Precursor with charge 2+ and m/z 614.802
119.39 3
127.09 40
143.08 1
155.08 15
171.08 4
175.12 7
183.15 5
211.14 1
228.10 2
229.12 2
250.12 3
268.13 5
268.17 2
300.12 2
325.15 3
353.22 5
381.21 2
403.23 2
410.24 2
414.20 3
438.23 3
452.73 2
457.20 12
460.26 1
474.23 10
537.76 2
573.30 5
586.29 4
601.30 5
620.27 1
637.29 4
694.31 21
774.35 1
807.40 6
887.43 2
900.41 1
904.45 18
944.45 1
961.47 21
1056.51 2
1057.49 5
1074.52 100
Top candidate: GPP[Oxidation]GPIGYP[Oxidation]GER
How sure: moderate
Observed mass: 1227.589 Da
Annotated peaks:
119.39 3 ?
127.09 40 a2
143.08 1 P[Oxidation]G-28 internal
155.08 15 b2
171.08 4 P[Oxidation]G internal
175.12 7 y1
183.15 5 PI-28 internal
211.14 1 PI internal
228.10 2 ?
229.12 2 ?
250.12 3 b3-18
268.13 5 b3
268.17 2 GPI internal
300.12 2 P[Oxidation]GE internal
325.15 3 b4
353.22 5 ?
381.21 2 P[Oxidation]GPI internal
403.23 2 ?
410.24 2 ?
414.20 3 ?
438.23 3 P[Oxidation]GPIG internal
452.73 2 y8(2+)
457.20 12 y4-17
460.26 1 ?
474.23 10 y4
537.76 2 y10(2+)
573.30 5 ?
586.29 4 y11(2+)
601.30 5 P[Oxidation]GPIGY internal
620.27 1 y5-17
637.29 4 y5
694.31 21 y6
774.35 1 ?
807.40 6 y7
887.43 2 y8-17
900.41 1 ?
904.45 18 y8
944.45 1 y9-17
961.47 21 y9
1056.51 2 y10-18
1057.49 5 y10-17
1074.52 100 y10

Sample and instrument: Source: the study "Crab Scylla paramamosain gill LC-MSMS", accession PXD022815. This one is from Scylla paramamosain. Digested with trypsin. For these measurements the instrument was Orbitrap Fusion Lumos and fragmentation was done by HCD.